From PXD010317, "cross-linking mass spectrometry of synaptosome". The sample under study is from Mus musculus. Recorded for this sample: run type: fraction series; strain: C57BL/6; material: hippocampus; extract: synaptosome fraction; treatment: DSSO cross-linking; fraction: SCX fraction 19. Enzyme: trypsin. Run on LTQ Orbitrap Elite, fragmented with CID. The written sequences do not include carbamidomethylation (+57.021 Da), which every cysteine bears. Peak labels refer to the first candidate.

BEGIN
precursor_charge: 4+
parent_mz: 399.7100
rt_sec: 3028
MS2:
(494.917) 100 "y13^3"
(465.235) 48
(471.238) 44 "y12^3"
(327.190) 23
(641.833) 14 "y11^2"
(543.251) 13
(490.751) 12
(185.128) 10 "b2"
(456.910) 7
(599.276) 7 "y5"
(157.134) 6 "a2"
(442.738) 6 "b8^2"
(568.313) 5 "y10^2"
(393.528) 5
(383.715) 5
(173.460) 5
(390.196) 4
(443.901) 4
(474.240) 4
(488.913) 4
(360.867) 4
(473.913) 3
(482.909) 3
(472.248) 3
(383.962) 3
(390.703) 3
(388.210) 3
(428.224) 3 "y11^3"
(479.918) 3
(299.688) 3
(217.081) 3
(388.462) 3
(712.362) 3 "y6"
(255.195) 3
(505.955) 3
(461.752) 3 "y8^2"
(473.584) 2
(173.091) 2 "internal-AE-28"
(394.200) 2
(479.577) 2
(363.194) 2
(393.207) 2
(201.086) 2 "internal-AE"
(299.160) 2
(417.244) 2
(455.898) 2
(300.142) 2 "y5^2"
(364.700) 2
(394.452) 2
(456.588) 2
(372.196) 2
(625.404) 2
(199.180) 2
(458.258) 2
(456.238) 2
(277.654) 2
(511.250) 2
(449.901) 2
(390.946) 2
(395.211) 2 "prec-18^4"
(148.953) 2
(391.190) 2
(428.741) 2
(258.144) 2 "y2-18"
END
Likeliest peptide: IAEM(+15.99)GRPILGEHT(+27.99)K - 0.90
Modifications: oxidation on M4 and formylation on T13
Elemental formula: C68H114N20O22S
Mass error: -1.8 ppm
Cleavages seen: 7 of 13
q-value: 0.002
Neutral mass: 1594.811 Da
Order not fixed by the main ion series: G5-R6, P7-I8, G10-K14